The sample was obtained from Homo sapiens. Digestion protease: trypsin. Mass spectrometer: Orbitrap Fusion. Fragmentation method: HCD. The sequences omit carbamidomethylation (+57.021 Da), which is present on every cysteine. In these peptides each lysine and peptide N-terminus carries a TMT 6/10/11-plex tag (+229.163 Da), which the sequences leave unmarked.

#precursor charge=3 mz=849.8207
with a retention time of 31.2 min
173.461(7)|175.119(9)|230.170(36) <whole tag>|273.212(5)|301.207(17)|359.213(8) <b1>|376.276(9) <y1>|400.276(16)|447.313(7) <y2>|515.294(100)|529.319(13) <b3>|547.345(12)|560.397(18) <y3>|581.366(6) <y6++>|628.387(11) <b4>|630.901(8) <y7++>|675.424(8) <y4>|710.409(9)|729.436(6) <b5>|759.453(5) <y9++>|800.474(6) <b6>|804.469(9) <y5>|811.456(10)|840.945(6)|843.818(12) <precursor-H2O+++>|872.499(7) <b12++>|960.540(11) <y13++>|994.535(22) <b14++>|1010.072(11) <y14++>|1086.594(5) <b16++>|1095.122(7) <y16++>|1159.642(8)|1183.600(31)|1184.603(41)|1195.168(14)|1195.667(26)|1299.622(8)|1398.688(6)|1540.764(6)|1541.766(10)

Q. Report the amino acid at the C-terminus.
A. That is lysine (K).

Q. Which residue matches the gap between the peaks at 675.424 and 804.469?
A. Observed difference: 129.045. Matching residue: glutamate (E). Residue mass: 129.043.

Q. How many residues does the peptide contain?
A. 17 residues in total.

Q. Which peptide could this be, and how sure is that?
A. EGIVTATEQEVKEDIAK
Estimated probability: 99%

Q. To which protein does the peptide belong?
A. Heat shock protein 75 kDa, mitochondrial (TRAP1, Q12931), residues 450 to 466.